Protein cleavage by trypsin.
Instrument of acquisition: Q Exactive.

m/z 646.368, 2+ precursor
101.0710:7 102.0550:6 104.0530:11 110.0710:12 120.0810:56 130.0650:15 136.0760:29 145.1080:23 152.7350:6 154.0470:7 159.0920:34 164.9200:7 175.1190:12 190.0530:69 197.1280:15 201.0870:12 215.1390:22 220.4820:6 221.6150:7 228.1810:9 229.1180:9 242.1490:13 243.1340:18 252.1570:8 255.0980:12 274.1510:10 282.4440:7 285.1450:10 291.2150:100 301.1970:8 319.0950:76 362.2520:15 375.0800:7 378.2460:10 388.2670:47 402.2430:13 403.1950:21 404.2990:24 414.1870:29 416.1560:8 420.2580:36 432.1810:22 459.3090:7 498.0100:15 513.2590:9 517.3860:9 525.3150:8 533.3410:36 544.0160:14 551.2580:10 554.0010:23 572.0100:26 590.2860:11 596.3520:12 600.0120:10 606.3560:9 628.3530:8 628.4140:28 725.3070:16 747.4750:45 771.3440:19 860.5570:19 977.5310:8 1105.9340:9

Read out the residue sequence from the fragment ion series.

Precursor at m/z 646.368 and 2+, hence neutral mass 1290.721 Da.

y ions: C-terminus first, starting mass water plus a proton (19.018):
y1 291.2150: +272.1972 = K(+144.10)
y2 420.2580: +129.0430 = E
y3 533.3410: +113.0830 = L/I
y5 747.4750: +214.1340 = a mass that would fit L/I + T
y6 860.5570: +113.0820 = L/I
From the end of the y ladder to the whole peptide (MH+): 431.17 = an open gap

From the N-terminus, the b series, with one proton (1.007) as its origin:
b1 190.0530: +189.0457 = M(+15.99) with the terminal +42.01
b2 319.0950: +129.0420 = E
b3 432.1810: +113.0860 = L/I

What the steps support is (+42.01)-M(+15.99)ELL[214.1340 Da]LEK(+144.10); they leave the rest open. Any L could be I.

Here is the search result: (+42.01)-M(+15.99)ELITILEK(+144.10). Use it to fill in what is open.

214.1340 = TI (calculated 214.132)
Its calculated mass is 1290.723 Da, and the precursor gives 1290.721.

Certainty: high
Explained peaks:
y1	291.22
b2	319.10
b1	190.05
y5	747.48
y3	533.34
y2	420.26
y4-H2O	628.41
intact tag	145.11
b3	432.18
y6	860.56
y2-H2O	402.24
b2-CH4SO	255.10
imm M	104.05
imm E	102.06